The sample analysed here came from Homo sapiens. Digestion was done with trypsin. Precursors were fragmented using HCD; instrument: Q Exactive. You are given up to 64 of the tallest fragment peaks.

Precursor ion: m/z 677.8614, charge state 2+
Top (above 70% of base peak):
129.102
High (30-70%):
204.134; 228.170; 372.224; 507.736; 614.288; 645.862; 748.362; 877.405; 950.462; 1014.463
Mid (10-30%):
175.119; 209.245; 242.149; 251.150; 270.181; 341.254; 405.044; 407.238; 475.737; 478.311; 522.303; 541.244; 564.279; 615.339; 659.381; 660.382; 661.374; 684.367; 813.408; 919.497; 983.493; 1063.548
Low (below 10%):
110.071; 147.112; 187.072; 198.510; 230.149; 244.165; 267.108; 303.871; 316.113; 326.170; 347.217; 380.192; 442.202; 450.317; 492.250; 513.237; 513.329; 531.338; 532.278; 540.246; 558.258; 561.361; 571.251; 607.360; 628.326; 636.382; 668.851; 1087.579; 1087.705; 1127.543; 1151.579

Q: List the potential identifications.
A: VKIHEATGM(+15.99)PAGK
Estimated probability: 0.99

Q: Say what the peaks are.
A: H immonium at 110.071, y1-H2O at 129.102, y1 at 147.112, y2 at 204.134, b2 at 228.170, internal IH at 251.150, internal HE at 267.108, b3 at 341.254, y4 at 372.224, internal IHE at 380.192, a4 at 450.317, y10-CH4SO(2+) at 475.737, b4 at 478.311, b9(2+) at 492.250, y10(2+) at 507.736, y11-CH4SO(2+) at 532.278, y11(2+) at 564.279, b5 at 607.360, y12(2+) at 628.326, p-CH4SO(2+) at 645.862, b6-H2O at 660.382, p-H2O(2+) at 668.851, y8-CH4SO at 684.367, y8 at 748.362, y9-CH4SO at 813.408, y9 at 877.405, b9-CH4SO at 919.497, y10-CH4SO at 950.462, b9 at 983.493, y10 at 1014.463, y11-CH4SO at 1063.548, b11-CH4SO at 1087.579, y11 at 1127.543, b11 at 1151.579